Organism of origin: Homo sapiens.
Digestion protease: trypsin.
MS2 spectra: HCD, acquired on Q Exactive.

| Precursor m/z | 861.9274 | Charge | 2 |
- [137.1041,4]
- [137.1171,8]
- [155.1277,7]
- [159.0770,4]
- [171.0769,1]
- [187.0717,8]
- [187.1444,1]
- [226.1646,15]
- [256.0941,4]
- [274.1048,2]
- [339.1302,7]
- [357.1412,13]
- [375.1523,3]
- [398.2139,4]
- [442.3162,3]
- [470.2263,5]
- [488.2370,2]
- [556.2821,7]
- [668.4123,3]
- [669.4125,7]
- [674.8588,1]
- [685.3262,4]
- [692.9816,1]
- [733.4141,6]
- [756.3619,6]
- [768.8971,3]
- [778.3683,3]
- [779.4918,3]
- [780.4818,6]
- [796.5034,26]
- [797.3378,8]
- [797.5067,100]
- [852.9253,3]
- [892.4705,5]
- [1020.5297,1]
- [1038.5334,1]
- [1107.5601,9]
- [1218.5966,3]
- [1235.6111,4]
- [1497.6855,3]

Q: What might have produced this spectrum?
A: DASTLQSQK[Label:13C(6)15N(2)]AEGTGDAK[Label:13C(6)15N(2)] - confident, 99%

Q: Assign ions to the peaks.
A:
137.1171 y1-H2O
155.1277 y1
159.0770 a2
187.0717 b2
226.1646 y2
256.0941 b3-H2O
274.1048 b3
357.1412 b4-H2O
375.1523 b4
398.2139 y4
470.2263 b5-H2O
488.2370 b5
556.2821 y6
674.8588 y13^2
685.3262 y7
756.3619 y8
768.8971 y15^2
852.9253 p-H2O^2
892.4705 y9
1020.5297 y10
1038.5334 b10
1107.5601 y11
1218.5966 y12-NH3
1235.6111 y12
1497.6855 b15

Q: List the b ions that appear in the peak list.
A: b2, b3, b4, b5, b10 and b15.

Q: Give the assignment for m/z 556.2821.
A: The ion observed at m/z 556.2821 is y6. It represents the last 6 residues (GTGDAK), charge 1+.